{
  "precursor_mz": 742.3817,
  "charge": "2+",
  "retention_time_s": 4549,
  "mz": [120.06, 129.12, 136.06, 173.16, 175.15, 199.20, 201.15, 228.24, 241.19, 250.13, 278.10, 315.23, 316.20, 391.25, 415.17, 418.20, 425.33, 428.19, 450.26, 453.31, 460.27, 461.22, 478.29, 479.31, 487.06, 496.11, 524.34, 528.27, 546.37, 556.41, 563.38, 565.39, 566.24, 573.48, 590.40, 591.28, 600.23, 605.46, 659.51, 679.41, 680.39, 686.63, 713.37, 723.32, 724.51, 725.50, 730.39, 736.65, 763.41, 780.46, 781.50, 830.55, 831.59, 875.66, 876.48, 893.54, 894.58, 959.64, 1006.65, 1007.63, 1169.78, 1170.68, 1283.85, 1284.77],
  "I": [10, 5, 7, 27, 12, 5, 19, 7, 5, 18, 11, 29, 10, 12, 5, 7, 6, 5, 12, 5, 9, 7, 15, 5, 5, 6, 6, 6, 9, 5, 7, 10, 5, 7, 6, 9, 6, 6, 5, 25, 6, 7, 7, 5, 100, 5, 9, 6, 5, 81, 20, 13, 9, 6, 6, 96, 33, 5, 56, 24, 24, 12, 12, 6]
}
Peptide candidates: {"SLNYLLTNFNER": "near certain"}
Molecular formula: C66H102N18O21 | Monoisotopic mass: 1482.7467 Da | Mass error: +1.5 ppm | Matched intensity: 65% | Protein: Calmodulin (CAM2, S8F4K2) | Protein positions: 94-105 | Species: Toxoplasma gondii | Order not shown by the fragments: S1-L2, N10-E11
Peak identities: 120.06 -> imm(F) | 136.06 -> imm(Y) | 173.16 -> a2 | 175.15 -> y1 | 201.15 -> b2 | 315.23 -> b3 | 418.20 -> y3 | 450.26 -> a4 | 460.27 -> b4-H2O | 478.29 -> b4 | 479.31 -> b4 13C | 563.38 -> a5 | 565.39 -> y4 | 566.24 -> y4 13C | 573.48 -> b5-H2O | 591.28 -> b5 | 679.41 -> y5 | 680.39 -> y5 13C | 763.41 -> y6-NH3 | 780.46 -> y6 | 781.50 -> y6 13C | 875.66 -> y7-H2O | 876.48 -> y7-NH3 | 893.54 -> y7 | 894.58 -> y7 13C | 1006.65 -> y8 | 1007.63 -> y8 13C | 1169.78 -> y9 | 1170.68 -> y9 13C | 1283.85 -> y10 | 1284.77 -> y10 13C

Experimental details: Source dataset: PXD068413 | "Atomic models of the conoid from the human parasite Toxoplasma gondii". The sample is from Toxoplasma gondii. enzyme=trypsin. Instrument | Orbitrap Eclipse. Fragment m/z values are accurate only to about 0.5.